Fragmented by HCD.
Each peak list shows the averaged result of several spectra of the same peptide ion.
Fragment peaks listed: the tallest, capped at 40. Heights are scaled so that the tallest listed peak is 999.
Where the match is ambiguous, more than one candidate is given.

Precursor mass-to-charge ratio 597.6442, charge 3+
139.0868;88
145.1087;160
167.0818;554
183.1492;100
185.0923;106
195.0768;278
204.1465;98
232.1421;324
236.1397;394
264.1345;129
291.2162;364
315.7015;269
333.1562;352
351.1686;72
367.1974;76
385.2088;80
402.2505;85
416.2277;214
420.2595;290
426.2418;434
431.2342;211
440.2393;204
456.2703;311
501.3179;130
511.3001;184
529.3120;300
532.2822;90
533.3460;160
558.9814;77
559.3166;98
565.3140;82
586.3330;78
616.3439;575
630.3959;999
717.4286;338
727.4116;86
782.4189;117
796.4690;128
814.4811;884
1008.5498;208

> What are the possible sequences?
1. [iTRAQ4plex]-SPSLSPS[Phospho]PPSPIEK[iTRAQ4plex] (probable, 95%)

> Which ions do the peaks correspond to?
y1 291.2162
y2 420.2595
y3 533.3460
y4 630.3959
y4++ 315.7015
y5 717.4286
y6 814.4811
y7++ 456.2703
b1 232.1421
b3 416.2277
b4 529.3120
b5 616.3439
y2-H2O 402.2505
y6-H2O 796.4690
b4-H2O 511.3001
b7-H3PO4 782.4189
a1 204.1465
a4 501.3179
internal PS-H2O 167.0818
internal PS 185.0923
internal PSLS 385.2088
cleaved tag 145.1087